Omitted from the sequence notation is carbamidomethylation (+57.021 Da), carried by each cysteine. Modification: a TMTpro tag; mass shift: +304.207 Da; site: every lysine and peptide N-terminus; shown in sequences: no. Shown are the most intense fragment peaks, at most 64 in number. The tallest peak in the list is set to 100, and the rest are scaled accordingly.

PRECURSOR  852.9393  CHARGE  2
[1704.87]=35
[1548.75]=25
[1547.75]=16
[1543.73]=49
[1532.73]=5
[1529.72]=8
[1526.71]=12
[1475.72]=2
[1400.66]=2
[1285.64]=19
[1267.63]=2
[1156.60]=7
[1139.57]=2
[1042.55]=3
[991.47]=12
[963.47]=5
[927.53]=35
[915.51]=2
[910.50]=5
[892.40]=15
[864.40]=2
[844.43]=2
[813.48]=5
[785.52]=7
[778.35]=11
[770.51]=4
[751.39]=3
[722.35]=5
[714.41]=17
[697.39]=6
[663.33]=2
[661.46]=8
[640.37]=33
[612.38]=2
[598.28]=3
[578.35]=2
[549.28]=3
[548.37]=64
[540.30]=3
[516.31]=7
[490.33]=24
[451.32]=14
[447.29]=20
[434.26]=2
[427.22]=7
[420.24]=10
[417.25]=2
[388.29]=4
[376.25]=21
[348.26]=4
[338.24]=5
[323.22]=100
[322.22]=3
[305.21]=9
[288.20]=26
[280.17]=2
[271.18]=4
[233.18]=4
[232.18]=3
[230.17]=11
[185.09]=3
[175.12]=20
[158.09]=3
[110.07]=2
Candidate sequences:
#1 DENDNVPSIEIR (high, 99%)
Modifications: only the fixed ones
Monoisotopic mass: 1703.8651 Da
Precursor mass error: -0.6 ppm
Intensity explained: 36%
Bond coverage: 9 of 11
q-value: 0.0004
Source protein: Protocadherin-7 (PCDH7, O60245)
Taxon: Homo sapiens
Assignments:
[1704.87]=35 [prec]
[1548.75]=25 [?]
[1547.75]=16 [?]
[1543.73]=49 [?]
[1532.73]=5 [?]
[1529.72]=8 [?]
[1526.71]=12 [?]
[1475.72]=2 [?]
[1400.66]=2 [b10-NH3]
[1285.64]=19 [y11]
[1267.63]=2 [y11-H2O]
[1156.60]=7 [y10]
[1139.57]=2 [y10-NH3]
[1042.55]=3 [y9]
[991.47]=12 [b6]
[963.47]=5 [a6]
[927.53]=35 [y8]
[915.51]=2 [?]
[910.50]=5 [y8-NH3]
[892.40]=15 [b5]
[864.40]=2 [a5]
[844.43]=2 [prec-NH3++]
[813.48]=5 [y7]
[785.52]=7 [?]
[778.35]=11 [b4]
[770.51]=4 [?]
[751.39]=3 [?]
[722.35]=5 [?]
[714.41]=17 [y6]
[697.39]=6 [y6-NH3]
[663.33]=2 [b3]
[661.46]=8 [?]
[640.37]=33 [?]
[612.38]=2 [?]
[598.28]=3 [?]
[578.35]=2 [?]
[549.28]=3 [b2]
[548.37]=64 [?]
[540.30]=3 [int. PSIEI]
[516.31]=7 [?]
[490.33]=24 [?]
[451.32]=14 [?]
[447.29]=20 [?]
[434.26]=2 [?]
[427.22]=7 [int. PSIE]
[420.24]=10 [b1]
[417.25]=2 [y3]
[388.29]=4 [?]
[376.25]=21 [?]
[348.26]=4 [?]
[338.24]=5 [?]
[323.22]=100 [?]
[322.22]=3 [?]
[305.21]=9 [cleaved tag]
[288.20]=26 [y2]
[280.17]=2 [?]
[271.18]=4 [y2-NH3]
[233.18]=4 [?]
[232.18]=3 [?]
[230.17]=11 [?]
[185.09]=3 [?]
[175.12]=20 [y1]
[158.09]=3 [y1-NH3]
[110.07]=2 [?]

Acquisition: The sample was taken from Homo sapiens. Proteins were cut into peptides with trypsin. Spectra from Q Exactive HF-X. Fragment peaks have been charge-reduced to 1+ wherever their charge could be determined.